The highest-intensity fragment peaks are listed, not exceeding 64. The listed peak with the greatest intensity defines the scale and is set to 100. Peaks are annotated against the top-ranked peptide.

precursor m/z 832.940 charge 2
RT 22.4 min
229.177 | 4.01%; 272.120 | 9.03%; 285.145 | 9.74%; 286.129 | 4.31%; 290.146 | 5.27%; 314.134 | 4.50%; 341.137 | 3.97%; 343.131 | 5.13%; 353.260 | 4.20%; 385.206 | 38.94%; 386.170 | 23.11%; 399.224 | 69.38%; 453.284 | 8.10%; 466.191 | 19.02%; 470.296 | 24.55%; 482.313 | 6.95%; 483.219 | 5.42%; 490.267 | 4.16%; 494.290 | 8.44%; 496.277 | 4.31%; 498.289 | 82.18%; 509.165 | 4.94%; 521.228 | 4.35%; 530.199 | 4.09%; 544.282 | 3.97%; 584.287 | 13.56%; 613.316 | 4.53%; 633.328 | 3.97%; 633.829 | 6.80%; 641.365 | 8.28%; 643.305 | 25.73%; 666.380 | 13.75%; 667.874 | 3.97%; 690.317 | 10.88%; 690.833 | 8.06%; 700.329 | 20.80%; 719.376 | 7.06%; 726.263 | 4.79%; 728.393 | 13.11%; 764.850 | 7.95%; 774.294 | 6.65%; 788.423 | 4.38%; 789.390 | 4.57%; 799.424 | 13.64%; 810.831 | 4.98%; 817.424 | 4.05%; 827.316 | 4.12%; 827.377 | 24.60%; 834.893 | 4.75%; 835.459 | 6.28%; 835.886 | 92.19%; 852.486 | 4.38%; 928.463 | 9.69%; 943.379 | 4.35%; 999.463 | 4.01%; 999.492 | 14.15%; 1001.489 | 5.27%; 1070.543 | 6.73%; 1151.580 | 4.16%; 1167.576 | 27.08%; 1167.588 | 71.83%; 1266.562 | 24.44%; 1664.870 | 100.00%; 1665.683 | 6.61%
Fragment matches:
999.492	y8
1070.543	y9 +A
1167.588	y10 +P
584.287	y10(2+)
633.829	y11(2+) +V
399.224	b4
498.289	b5 +V
666.380	b7 +PA
470.296	a5
1664.870	precursor
385.206	int GLDV
Potential peptides: {"LGLDVPAPNLADWQR": 0.90}
Modified residues: none; Chemical formula: C75H117N21O22; Theoretical neutral mass: 1663.8682 Da

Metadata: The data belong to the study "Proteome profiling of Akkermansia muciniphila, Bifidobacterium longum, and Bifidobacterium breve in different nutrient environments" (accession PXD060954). The specimen is from Akkermansia muciniphila ATCC BAA-835. Sample details: strain: ATCC BAA-835; treatment: monoculture; medium: BHI base medium; material: cell pellet; time: 24 h. The protein sample was treated with trypsin for digestion. These spectra were measured on timsTOF Pro.